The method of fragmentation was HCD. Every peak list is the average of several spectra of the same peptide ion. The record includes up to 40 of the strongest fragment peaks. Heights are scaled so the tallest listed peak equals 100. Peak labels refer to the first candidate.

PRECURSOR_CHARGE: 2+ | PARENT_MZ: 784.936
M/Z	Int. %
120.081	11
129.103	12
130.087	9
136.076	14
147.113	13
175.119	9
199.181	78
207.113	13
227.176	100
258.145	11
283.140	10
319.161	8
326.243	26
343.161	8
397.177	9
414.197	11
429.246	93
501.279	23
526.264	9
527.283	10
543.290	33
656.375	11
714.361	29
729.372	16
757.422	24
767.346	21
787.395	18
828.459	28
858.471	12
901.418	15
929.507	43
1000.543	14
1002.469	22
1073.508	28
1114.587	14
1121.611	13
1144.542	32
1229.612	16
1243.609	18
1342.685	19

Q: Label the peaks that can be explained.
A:
y1 +K	147.113
y4 +PGQ	429.246
y5 +N	543.290
y6 +I	656.375
y7 +T	757.422
y8 +A	828.459
y9 +T	929.507
y10 +A	1000.543
y11 +N	1114.587
y12 +D	1229.612
b2 +IL	227.176
y1-H2O	129.103
y1-NH3	130.087
y2-NH3	258.145
y5-NH3	526.264
a2	199.181
int(PGQ)	283.140
int(LDN)	343.161
int(LDNA)	414.197

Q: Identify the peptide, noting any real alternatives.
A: ILLDNATATINPGQK
Estimated probability: 99%

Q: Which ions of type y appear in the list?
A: y1, y4, y5, y6, y7, y8, y9, y10, y11 and y12.